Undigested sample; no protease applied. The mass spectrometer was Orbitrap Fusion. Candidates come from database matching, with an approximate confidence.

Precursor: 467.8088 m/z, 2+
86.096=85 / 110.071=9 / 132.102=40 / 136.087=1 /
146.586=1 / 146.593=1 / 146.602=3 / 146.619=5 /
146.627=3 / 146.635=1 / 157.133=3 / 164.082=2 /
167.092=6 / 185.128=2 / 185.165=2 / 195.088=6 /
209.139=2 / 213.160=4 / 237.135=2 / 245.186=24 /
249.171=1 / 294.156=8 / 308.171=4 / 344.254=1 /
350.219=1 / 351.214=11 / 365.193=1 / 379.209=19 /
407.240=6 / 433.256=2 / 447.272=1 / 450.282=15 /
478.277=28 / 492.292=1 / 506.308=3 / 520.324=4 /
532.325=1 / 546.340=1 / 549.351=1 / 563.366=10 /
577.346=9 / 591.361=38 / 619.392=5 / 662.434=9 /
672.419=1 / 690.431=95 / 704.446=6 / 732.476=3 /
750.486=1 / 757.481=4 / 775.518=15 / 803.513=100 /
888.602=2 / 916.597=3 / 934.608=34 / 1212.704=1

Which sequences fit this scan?
  ALGHVIVLL [almost certain]

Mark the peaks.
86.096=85 [L/I immonium] / 110.071=9 [H immonium] / 132.102=40 [y1] / 136.087=1 [n/a] /
146.586=1 [n/a] / 146.593=1 [n/a] / 146.602=3 [n/a] / 146.619=5 [n/a] /
146.627=3 [n/a] / 146.635=1 [n/a] / 157.133=3 [a2] / 164.082=2 [n/a] /
167.092=6 [int GH-CO] / 185.128=2 [b2] / 185.165=2 [int VI-CO] / 195.088=6 [int GH] /
209.139=2 [int HV-CO] / 213.160=4 [int VI] / 237.135=2 [int HV] / 245.186=24 [y2] /
249.171=1 [n/a] / 294.156=8 [int GHV] / 308.171=4 [int LGH] / 344.254=1 [y3] /
350.219=1 [int HVI] / 351.214=11 [a4] / 365.193=1 [n/a] / 379.209=19 [b4] /
407.240=6 [int LGHV] / 433.256=2 [n/a] / 447.272=1 [n/a] / 450.282=15 [a5] /
478.277=28 [b5] / 492.292=1 [n/a] / 506.308=3 [n/a] / 520.324=4 [n/a] /
532.325=1 [n/a] / 546.340=1 [n/a] / 549.351=1 [n/a] / 563.366=10 [a6] /
577.346=9 [n/a] / 591.361=38 [b6] / 619.392=5 [n/a] / 662.434=9 [a7] /
672.419=1 [b7-H2O] / 690.431=95 [b7] / 704.446=6 [n/a] / 732.476=3 [n/a] /
750.486=1 [y7] / 757.481=4 [n/a] / 775.518=15 [a8] / 803.513=100 [b8] /
888.602=2 [n/a] / 916.597=3 [n/a] / 934.608=34 [p] / 1212.704=1 [n/a]

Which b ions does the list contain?
b2, b4, b5, b6, b7 and b8.

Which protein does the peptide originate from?
Integrator complex subunit 10 (INTS10, Q9NVR2), residues 585 to 593.